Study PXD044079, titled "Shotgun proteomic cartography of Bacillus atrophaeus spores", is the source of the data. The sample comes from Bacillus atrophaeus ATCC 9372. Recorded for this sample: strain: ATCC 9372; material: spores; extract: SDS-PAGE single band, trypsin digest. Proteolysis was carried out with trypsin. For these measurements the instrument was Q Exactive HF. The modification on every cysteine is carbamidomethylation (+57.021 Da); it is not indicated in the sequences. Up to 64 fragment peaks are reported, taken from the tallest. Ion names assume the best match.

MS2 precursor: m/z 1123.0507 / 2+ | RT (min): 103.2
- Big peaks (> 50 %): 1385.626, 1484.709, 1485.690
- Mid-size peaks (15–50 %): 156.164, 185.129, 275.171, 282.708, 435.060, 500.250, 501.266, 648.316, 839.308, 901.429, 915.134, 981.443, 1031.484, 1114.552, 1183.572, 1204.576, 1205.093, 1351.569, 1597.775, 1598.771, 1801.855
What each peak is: 275.17 y3, 501.27 y5, 1183.57 y10, 1385.63 y12, 1484.71 y13, 1801.86 y16, 901.43 y16^2+, 185.13 b2, 648.32 b6, 1597.78 b14, 1114.55 precursor-NH3^2+, 1598.77 b14 isotope
Assignment: ALMQGFIVSDYSERFPEGAK
Chance of being right: 0.90
Modified residues: none | Molecular formula: C101H153N25O31S | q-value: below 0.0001 | Species: Bacillus atrophaeus | Observed mass: 2244.087 Da